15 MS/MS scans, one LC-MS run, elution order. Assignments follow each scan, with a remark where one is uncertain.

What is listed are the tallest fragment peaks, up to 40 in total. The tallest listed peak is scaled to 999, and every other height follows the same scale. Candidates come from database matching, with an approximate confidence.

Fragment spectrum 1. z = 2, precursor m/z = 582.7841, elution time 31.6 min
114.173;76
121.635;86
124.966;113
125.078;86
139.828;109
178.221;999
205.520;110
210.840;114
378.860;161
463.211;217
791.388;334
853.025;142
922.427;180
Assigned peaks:
y3+ +QC[+57.0215]R	463.211
y6+ +NTI	791.388
y7+ +M	922.427
Top candidate: K[+114.0429]MNTIQC[+57.0215]R
Match probability: 0.90
Mods: a diglycine remnant of ubiquitin on K1 and carbamidomethylation on C7 | Stretches of unproven order: N3-I5, Q6-R8

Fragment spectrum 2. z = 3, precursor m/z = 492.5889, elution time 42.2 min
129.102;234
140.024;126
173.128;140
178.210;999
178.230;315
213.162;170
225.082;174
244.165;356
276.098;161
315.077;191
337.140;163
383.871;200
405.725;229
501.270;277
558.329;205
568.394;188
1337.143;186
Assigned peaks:
y2+ +PK	244.165
y6+	558.329
b2+ +M[+15.9949]Q	276.098
y1-H2O+	129.102
Top candidate: M[+15.9949]QASIEK[+114.0429]GGSLPK
Match probability: 0.90
Mods: oxidation on M1 and a diglycine remnant of ubiquitin on K7 | Stretches of unproven order: M1-Q2, A3-K7, G8-L11, P12-K13

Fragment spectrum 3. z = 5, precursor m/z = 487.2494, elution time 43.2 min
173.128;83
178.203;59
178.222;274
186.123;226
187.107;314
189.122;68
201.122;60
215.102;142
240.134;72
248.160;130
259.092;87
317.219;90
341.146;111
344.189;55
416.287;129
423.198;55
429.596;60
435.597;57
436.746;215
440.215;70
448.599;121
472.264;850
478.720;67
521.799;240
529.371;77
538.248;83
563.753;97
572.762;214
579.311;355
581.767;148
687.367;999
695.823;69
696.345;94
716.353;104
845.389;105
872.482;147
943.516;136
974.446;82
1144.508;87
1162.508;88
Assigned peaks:
y2+ +TK	248.160
y6+	687.367
y6++	344.189
y8+ +GK	872.482
y8++	436.746
y9+ +A	943.516
y9++	472.264
y10++ +V	521.799
y11++ +D	579.311
b5+	716.353
b6+ +E	845.389
b6++	423.198
b7+ +E	974.446
b8++ +T	538.248
b9+ +S	1162.508
b9++	581.767
b11++ +ID	695.823
b2-H2O+	240.134
b7-H2O++	478.720
b9-H2O+	1144.508
b9-H2O++	572.762
SI-CO internal	173.128
GK internal	186.123
DV-CO internal	187.107
SI internal	201.122
DV internal	215.102
EE internal	259.092
PNE internal	341.146
PNEV internal	440.215
Top candidate: KESK[+114.0429]EEETSIDVAGKPNEVTK
Match probability: 0.75
Runners-up: K[+114.0429]ESKEEETSIDVAGKPNEVTK (0.25)
Localization is not certain.

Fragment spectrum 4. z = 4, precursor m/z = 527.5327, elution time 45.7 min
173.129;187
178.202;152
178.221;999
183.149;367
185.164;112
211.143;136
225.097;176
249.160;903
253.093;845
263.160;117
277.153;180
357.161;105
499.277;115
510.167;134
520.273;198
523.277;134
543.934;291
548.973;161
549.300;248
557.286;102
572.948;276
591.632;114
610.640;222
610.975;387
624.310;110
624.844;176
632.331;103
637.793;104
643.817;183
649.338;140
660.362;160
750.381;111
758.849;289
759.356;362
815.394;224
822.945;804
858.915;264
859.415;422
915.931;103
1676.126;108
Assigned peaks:
y5+	520.273
y10++	624.844
y11++ +A	660.362
y14++ +PEV	822.945
b2+ +DH	253.093
a2+	225.097
p-NH3++++	523.277
Top candidate: DHPLPEVAHVK[+114.0429]HLSASQK
Match probability: 0.85
Mods: a diglycine remnant of ubiquitin on K11 | Stretches of unproven order: D1-H2, P3-L4, P5-V7, H9-L13, S14-K18

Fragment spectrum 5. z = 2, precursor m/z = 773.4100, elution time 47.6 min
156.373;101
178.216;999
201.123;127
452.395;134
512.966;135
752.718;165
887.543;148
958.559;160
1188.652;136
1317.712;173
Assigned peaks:
y7+	887.543
y8+ +A	958.559
y10+ +ET	1188.652
y11+ +E	1317.712
a2+	201.123
Top candidate: EVEETATAK[+114.0429]NVLK
Match probability: 0.75
Runners-up: EVEETATAKNVLK[+114.0429] (0.15)
Localization is not certain.

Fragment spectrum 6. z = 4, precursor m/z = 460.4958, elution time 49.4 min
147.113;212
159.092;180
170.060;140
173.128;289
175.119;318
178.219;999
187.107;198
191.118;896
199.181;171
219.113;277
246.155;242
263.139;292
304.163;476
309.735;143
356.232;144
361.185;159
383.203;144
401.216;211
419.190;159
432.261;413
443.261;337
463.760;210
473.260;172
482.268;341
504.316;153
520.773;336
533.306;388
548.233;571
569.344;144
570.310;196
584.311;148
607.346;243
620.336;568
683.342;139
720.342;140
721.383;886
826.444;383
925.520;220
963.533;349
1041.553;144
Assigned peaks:
y1+ +K	147.113
y5+	569.344
y7+ +EQ	826.444
y8+ +V	925.520
y9++ +D	520.773
y10++ +V	570.310
b3+ +ASK[+114.0429]	401.216
b3-H2O+	383.203
b6-NH3+	683.342
Top candidate: ASK[+114.0429]IGEVDVEQHTLAK
Match probability: 0.90
Mods: a diglycine remnant of ubiquitin on K3 | Stretches of unproven order: A1-K3, I4-E6, E10-Q11, H12-A15

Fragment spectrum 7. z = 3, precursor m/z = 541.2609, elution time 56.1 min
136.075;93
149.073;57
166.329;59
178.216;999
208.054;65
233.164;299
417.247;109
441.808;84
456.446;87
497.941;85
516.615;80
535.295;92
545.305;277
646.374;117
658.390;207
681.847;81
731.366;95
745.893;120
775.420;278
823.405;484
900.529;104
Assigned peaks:
y3+ +ELR	417.247
y4+ +Q	545.305
y5+ +I	658.390
y6+ +K[+114.0429]	900.529
Top candidate: MQSDMEK[+114.0429]IQELR
Match probability: 0.90
Mods: a diglycine remnant of ubiquitin on K7 | Stretches of unproven order: M1-E6, E10-R12

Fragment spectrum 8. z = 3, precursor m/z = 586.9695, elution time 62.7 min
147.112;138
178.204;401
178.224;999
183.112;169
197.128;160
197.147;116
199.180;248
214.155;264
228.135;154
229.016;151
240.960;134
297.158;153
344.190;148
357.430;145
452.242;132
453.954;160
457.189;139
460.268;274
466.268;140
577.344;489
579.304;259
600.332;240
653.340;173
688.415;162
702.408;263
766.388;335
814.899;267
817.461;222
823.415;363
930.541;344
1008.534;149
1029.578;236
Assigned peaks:
y3+ +WVR	460.268
y4+ +K[+114.0429]	702.408
y7+ +DVI	1029.578
y11++	766.388
y12++ +N	823.415
b2+ +LN	228.135
y12-NH3++	814.899
Top candidate: LNYSDHDVIK[+114.0429]WVR
Match probability: 0.90
Mods: a diglycine remnant of ubiquitin on K10 | Stretches of unproven order: Y3-H6, D7-I9, W11-R13

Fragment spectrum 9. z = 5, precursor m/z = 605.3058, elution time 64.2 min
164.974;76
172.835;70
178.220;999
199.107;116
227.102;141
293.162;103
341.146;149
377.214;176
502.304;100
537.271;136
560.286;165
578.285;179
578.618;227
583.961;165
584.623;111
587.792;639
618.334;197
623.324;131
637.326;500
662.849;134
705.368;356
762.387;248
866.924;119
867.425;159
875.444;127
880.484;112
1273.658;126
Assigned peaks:
y7+	880.484
y10++ +VQQ	618.334
y12++ +SS	705.368
y13++ +N	762.387
y15++ +PE	875.444
y15+++	583.961
b2+ +TP	199.107
b9++	587.792
b10+ +V	1273.658
b10++	637.326
y9-NH3++	560.286
y15-NH3++	866.924
PE internal	227.102
PEN internal	341.146
y15-NH3++ isotope	867.425
Top candidate: TPK[+114.0429]EKEEFAVPENSSVQQFKEEISK
Match probability: 0.45
Runners-up: TPKEK[+114.0429]EEFAVPENSSVQQFKEEISK (0.40)
Localization is not certain.

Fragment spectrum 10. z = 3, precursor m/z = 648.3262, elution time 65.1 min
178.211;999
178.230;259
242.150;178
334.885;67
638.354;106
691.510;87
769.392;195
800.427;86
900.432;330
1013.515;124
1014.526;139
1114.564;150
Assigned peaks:
y5+	638.354
y6+ +M	769.392
y7+ +M	900.432
y8+ +L	1013.515
y9+ +T	1114.564
b2+ +IQ	242.150
y8+ isotope	1014.526
Top candidate: IQESEK[+114.0429]TLMMNTLYK
Match probability: 0.90
Mods: a diglycine remnant of ubiquitin on K6 | Stretches of unproven order: I1-Q2, E3-K6, N11-K15

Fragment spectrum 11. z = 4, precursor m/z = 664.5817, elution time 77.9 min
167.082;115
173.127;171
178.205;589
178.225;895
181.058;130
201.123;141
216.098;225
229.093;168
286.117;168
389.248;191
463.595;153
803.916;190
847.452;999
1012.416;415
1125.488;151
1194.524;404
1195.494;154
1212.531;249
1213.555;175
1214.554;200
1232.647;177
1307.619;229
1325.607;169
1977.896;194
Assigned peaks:
y2+ +K[+114.0429]K	389.248
y6+	847.452
b2+ +SQ	216.098
b8+	1012.416
b10+ +LS	1212.531
b11+ +L	1325.607
b10-H2O+	1194.524
b10-NH3+	1195.494
LS-CO internal	173.127
LS internal	201.123
NN internal	229.093
NNG internal	286.117
Top candidate: SQYAHYFDLSLVNNGVDETLK[+114.0429]K
Match probability: 0.90
Mods: a diglycine remnant of ubiquitin on K21 | Stretches of unproven order: S1-Q2, Y3-D8, L9-S10, V12-V16, D17-L20, K21-K22

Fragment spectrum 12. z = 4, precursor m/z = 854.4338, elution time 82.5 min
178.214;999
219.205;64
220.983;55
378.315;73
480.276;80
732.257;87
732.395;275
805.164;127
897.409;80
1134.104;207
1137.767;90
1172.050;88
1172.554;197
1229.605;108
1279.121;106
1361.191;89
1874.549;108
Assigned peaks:
y6+	732.395
y8++ +VK	480.276
b20++	1172.050
b20++ isotope	1172.554
Top candidate: AQGHGAK[+114.0429]GDNVYEFHLEFLDLVKPEPVYK
Match probability: 0.45
Runners-up: AQGHGAKGDNVYEFHLEFLDLVK[+114.0429]PEPVYK (0.10)
Localization is not certain.

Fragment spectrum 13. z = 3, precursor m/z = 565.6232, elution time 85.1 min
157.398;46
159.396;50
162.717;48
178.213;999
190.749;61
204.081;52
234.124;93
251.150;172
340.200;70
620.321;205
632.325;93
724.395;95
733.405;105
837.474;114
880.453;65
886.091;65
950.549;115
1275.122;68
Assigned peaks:
y5+	620.321
y6+ +L	733.405
y7+ +F	880.453
Top candidate: KHSVMMTFLSNMLR
Match probability: 0.60

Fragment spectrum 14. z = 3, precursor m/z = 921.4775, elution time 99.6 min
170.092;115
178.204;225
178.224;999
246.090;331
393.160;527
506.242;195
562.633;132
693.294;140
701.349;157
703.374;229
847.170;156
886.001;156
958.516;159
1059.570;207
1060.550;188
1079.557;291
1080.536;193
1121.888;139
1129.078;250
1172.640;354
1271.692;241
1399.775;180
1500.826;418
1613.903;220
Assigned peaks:
y6+	703.374
y8+ +NK[+114.0429]	1059.570
y9+ +L	1172.640
y10+ +V	1271.692
y11+ +Q	1399.775
y12+ +T	1500.826
y13+ +I	1613.903
y19++	1079.557
y20++ +V	1129.078
b2+ +NM	246.090
b3+ +F	393.160
b4+ +L	506.242
Top candidate: NMFLVGEGDSVITQVLNK[+114.0429]SLAEQR
Match probability: 0.90
Mods: a diglycine remnant of ubiquitin on K18 | Stretches of unproven order: N1-M2, G6-V11, N17-K18, S19-R24

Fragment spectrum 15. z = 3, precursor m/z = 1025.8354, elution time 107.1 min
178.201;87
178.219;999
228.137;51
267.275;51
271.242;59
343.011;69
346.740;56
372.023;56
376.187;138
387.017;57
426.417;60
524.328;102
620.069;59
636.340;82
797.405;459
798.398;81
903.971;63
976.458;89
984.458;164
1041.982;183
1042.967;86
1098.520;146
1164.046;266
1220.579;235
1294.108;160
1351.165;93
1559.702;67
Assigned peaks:
y4+	524.328
y13++	797.405
y16++ +QMD	984.458
y17++ +D	1041.982
y18++ +L	1098.520
y19++ +M	1164.046
y20++ +I	1220.579
y21++ +F	1294.108
b3+ +FDL	376.187
b5+ +LF	636.340
Top candidate: FDLLFIMLDQMDPEQDREISDHVLR
Match probability: 0.90
Mods: none | Stretches of unproven order: F1-L3, Q10-D12, P13-D21, H22-R25

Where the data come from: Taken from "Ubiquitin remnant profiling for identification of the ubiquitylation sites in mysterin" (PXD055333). The sample was obtained from Homo sapiens. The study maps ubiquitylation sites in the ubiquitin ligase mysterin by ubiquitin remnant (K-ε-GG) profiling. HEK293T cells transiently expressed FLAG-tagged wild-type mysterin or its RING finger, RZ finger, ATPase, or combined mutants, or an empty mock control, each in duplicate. Cleavage enzyme: trypsin. Setup: Orbitrap Fusion Lumos, HCD.